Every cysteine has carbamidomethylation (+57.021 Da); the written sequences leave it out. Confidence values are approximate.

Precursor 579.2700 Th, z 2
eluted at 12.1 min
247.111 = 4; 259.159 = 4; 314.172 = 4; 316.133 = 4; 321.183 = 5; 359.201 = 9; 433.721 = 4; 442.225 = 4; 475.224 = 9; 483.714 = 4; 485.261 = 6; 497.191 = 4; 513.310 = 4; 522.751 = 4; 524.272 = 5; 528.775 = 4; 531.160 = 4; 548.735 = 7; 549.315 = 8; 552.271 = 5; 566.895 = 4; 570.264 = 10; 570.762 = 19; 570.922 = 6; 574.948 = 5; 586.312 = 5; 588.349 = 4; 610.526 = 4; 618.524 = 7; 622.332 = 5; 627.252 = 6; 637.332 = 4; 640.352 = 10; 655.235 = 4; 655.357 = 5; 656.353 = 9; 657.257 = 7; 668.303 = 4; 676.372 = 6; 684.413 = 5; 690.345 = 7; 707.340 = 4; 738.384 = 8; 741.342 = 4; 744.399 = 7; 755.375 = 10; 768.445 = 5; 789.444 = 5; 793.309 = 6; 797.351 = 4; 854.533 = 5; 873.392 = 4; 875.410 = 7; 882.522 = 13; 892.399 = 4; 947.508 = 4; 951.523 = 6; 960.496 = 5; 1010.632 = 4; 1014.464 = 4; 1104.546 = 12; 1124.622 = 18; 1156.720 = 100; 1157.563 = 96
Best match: [-17.0265]-QYQDHLNTR [probable, 90%]
Modifications: cyclisation to pyroglutamate on the N-terminus
Elemental formula: C49H72N16O17
Theoretical neutral mass: 1156.5261 Da
Precursor error: -0.6 ppm
Share of listed intensity explained: 13%
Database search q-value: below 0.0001
Peak annotations: 247.111 a2 | 442.225 y7^2+ | 570.264 p-H2O^2+ | 570.762 p-NH3^2+ | 622.332 y5-H2O | 627.252 a5 | 640.352 y5 | 655.235 b5 | 755.375 y6

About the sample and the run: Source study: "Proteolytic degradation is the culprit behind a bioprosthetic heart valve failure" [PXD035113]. Sampled organism(s): Homo sapiens. Enzyme: trypsin. Acquired on maXis.